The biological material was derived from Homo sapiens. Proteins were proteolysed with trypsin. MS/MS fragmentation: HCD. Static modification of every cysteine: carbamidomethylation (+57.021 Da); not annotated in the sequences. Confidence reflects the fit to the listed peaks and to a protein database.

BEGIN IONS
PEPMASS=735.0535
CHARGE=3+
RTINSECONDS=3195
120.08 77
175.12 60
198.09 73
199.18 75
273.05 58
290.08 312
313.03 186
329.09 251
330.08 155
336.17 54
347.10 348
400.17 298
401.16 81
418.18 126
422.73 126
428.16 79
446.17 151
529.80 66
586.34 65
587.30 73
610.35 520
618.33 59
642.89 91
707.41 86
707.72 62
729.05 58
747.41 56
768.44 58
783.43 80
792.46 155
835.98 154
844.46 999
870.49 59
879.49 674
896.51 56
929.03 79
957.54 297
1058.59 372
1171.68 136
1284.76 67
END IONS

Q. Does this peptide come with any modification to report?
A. Yes. Reportable: carbamylation on the N-terminus and deamidation on N1.

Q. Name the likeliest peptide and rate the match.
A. (+43.01)-N(+0.98)MGVSSGLELITLPHGHQLR [0.99]

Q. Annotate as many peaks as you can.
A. 175.12 y1, 610.35 y5, 747.41 y6, 844.46 y7, 422.73 y7^2, 957.54 y8, 1058.59 y9, 529.80 y9^2, 1171.68 y10, 586.34 y10^2, 1284.76 y11, 642.89 y11^2, 707.41 y12^2, 792.46 y14^2, 835.98 y15^2, 879.49 y16^2, 929.03 y17^2, 290.08 b2, 347.10 b3, 446.17 b4, 870.49 y16-H2O^2, 273.05 b2-NH3, 329.09 b3-H2O, 330.08 b3-NH3, 428.16 b4-H2O, 418.18 a4, 729.05 precursor-H2O^3

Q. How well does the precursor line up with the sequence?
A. Taking 735.0478 as the calculated m/z, the error equals +7.8 ppm.

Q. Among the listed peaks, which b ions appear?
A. b2, b3 and b4.

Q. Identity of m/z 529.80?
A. The annotation at m/z 529.80 is y9^2, which stands for the last 9 residues (TLPHGHQLR), charge 2+.

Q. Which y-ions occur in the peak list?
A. y1, y5, y6, y7, y8, y9, y10, y11, y12, y14, y15, y16 and y17.